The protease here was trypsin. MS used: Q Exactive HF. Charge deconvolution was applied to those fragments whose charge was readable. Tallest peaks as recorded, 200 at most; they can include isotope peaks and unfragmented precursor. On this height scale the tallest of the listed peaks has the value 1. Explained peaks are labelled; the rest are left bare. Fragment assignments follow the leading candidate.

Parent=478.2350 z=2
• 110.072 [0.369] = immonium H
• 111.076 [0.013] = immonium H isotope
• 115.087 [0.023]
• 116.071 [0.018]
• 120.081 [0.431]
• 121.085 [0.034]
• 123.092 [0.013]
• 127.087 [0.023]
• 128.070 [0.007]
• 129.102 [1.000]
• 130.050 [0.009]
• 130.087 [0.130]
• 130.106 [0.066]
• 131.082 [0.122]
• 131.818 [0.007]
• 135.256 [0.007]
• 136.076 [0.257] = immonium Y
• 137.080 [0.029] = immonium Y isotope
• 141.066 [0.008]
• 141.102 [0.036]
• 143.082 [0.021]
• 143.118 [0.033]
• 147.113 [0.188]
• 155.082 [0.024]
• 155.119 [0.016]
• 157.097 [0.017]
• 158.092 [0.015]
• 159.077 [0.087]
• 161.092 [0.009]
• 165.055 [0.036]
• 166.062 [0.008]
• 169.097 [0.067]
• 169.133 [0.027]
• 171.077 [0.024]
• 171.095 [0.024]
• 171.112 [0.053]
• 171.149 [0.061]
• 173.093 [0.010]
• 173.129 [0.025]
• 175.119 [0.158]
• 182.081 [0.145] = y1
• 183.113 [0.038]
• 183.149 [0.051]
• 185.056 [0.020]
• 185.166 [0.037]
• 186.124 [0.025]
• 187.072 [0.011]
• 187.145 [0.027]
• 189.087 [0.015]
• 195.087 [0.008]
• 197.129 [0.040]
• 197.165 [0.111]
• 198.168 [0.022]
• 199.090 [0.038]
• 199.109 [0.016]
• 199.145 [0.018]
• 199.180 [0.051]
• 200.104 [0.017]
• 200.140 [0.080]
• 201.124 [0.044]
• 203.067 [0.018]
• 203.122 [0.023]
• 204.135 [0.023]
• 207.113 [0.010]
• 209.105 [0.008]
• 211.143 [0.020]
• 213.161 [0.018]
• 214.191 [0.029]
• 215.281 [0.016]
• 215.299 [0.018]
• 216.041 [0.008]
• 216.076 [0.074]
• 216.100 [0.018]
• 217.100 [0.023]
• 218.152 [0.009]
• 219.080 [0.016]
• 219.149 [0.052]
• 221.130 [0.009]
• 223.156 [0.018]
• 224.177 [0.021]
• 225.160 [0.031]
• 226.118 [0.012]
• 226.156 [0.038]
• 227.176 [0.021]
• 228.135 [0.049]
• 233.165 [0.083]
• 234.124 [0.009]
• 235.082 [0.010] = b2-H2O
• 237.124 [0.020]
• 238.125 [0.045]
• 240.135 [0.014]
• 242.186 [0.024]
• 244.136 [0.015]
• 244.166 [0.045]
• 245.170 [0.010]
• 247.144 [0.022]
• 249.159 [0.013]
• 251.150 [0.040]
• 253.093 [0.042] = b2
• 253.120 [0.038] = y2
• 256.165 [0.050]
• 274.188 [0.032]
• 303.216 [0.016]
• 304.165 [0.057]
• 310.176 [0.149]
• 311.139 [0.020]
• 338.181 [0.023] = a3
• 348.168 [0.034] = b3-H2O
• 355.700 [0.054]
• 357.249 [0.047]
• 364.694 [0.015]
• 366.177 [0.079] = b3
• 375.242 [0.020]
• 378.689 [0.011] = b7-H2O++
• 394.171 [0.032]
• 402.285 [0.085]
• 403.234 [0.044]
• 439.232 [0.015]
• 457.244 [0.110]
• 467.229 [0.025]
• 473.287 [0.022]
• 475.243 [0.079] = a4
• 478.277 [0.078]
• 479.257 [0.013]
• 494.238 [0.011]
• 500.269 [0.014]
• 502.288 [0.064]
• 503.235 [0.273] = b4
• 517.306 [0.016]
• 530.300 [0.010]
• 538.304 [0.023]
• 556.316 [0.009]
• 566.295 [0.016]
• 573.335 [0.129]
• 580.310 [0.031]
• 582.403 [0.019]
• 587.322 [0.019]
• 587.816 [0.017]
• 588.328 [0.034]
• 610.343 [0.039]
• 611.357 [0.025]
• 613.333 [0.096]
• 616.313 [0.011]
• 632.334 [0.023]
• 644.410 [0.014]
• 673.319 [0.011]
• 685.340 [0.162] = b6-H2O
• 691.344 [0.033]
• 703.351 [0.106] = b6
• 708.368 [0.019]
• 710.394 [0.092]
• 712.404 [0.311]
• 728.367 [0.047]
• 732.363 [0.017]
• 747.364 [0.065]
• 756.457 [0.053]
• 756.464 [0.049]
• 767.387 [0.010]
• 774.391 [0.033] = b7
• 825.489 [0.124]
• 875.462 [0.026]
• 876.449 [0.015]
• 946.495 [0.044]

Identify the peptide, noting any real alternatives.
HDLHISAY - 95%

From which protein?
Glutamine synthetase (LOC100842712, I1J2T4), residues 335 to 342.

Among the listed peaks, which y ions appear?
y1 and y2.

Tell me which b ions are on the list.
b2, b3, b4, b6 and b7.